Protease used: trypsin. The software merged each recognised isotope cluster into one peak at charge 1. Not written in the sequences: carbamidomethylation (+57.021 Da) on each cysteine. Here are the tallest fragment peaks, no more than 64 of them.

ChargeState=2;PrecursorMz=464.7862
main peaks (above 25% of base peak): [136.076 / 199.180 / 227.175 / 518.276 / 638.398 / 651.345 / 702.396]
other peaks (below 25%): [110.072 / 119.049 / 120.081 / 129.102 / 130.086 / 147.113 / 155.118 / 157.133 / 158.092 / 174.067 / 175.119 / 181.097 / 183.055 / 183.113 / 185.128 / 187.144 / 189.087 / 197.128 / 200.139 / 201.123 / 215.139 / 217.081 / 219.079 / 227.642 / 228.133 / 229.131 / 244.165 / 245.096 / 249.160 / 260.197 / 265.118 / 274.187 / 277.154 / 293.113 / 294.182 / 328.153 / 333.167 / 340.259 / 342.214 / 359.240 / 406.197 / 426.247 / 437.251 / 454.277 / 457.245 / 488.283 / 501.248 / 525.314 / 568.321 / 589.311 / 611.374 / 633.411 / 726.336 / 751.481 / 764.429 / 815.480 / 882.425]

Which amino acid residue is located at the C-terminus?
R = arginine.

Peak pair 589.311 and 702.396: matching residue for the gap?
The observed gap, 113.085, agrees with the residue mass of leucine or isoleucine (L/I), 113.084.

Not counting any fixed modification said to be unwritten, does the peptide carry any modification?
Yes, oxidation on M6.

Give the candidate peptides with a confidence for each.
IILAPM[Oxidation]VR (99%)

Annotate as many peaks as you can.
y1-NH3 158.092, y1 175.119, a2 199.180, b2 227.175, y2 274.187, b3 340.259, y4-CH4SO 454.277, y4-NH3 501.248, y4 518.276, y5-CH4SO 525.314, y5 589.311, y6-CH4SO 638.398, y6 702.396, y7-CH4SO 751.481, y7 815.480

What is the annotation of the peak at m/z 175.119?
Ion: y1. m/z: 175.119. Corresponds to the last residue (R), charge 1+.

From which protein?
SFRICE_010184 (LOC118273565, A0A2H1WKN8, Spodoptera frugiperda), residues 8 to 15; it is shared, with other genes numbering 1.

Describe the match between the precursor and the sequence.
The error is +0.3 ppm, given a calculated m/z of 464.7861.